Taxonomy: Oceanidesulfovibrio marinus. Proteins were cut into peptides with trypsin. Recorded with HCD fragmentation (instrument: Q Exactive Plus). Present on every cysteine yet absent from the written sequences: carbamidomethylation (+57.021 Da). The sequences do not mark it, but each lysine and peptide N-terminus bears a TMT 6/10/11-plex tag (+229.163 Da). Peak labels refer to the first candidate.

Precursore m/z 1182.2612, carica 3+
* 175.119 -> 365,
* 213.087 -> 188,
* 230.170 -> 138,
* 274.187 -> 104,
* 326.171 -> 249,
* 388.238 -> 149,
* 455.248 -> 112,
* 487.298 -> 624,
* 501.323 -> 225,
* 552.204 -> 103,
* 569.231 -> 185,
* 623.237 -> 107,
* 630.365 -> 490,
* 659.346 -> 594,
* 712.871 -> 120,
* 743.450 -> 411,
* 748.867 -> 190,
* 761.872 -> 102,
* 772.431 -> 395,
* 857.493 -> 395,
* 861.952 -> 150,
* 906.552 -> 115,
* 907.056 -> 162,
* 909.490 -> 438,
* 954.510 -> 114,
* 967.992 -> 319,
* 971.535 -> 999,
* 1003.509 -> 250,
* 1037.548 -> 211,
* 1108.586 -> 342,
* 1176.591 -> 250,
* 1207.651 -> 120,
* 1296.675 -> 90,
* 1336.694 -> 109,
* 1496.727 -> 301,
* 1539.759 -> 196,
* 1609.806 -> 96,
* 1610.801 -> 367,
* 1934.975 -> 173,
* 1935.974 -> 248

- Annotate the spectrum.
  175.119 (y1) | 213.087 (PD internal) | 230.170 (tag ion) | 274.187 (y2) | 326.171 (PDL internal) | 388.238 (b2) | 455.248 (y8^2) | 487.298 (y4) | 501.323 (b3) | 569.231 (PNNQD internal) | 630.365 (b4) | 659.346 (y6) | 743.450 (b5) | 748.867 (y13^2) | 772.431 (y7) | 857.493 (b6) | 861.952 (y15^2) | 909.490 (y8) | 954.510 (b7-NH3) | 967.992 (y17^2) | 971.535 (b7) | 1003.509 (y18^2) | 1037.548 (y9) | 1108.586 (y10) | 1176.591 (precursor-NH3^3) | 1207.651 (y11) | 1296.675 (b10) | 1336.694 (y12) | 1496.727 (y13) | 1539.759 (b12) | 1609.806 (y14) | 1610.801 (b13) | 1934.975 (y17) | 1935.974 (b16)

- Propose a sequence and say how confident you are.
  SALEINNPNNQDAPDLICEVAQHLGDNVVR (firm)

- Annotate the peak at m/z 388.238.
  That peak, m/z 388.238, is b2: the first 2 residues (SA), charge 1+.

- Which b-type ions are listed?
  b2, b3, b4, b5, b6, b7, b10, b12, b13 and b16.

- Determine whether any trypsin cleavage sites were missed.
  No missed cleavages.